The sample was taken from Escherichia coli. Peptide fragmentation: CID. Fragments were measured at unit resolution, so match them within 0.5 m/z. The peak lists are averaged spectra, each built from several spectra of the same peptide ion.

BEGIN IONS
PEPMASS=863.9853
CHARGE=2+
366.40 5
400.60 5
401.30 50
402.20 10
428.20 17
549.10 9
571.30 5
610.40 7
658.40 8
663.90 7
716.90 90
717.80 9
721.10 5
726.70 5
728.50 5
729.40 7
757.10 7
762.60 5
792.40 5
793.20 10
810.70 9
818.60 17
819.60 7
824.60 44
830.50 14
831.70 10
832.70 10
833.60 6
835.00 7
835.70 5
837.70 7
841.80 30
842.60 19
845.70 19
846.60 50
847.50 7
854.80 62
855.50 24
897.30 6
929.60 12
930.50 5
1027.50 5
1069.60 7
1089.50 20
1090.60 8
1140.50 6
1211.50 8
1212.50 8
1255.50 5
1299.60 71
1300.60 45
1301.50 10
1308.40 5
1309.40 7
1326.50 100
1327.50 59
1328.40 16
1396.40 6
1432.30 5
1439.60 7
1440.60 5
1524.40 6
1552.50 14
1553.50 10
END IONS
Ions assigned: y3 +ILR = 401.30; y6 +AAD = 658.40; y7 +A = 729.40; y8 +T = 830.50; y9 +V = 929.60; y10 +C[Carbamidomethyl] = 1089.50; y12 +PI = 1299.60; y13++ +R = 728.50; y14++ +G = 757.10; b4 = 428.20; b8 = 897.30; b10 +TA = 1069.60; b11 +A = 1140.50; b12 +A = 1211.50; b13 +D = 1326.50; b14 +I = 1439.60; a6 = 610.40; parent-H2O++ = 854.80; y3 iso1 = 402.20; y9 iso1 = 930.50; y10 iso1 = 1090.60; y12 iso1 = 1300.60; b13 iso1 = 1327.50; b14 iso1 = 1440.60
Shortlist: {"LTGRPIC[Carbamidomethyl]VTAAADILR": "99%"}
Chemical formula: C74H131N23O22S
Calculated monoisotopic mass: 1725.9560 Da
Explained intensity: 51%
Protein: PhoH-like protein (ybeZ, P0A9K3)
Protein's organism: Escherichia coli
Stretches of unproven order: L1-T2, P5-I6, L15-R16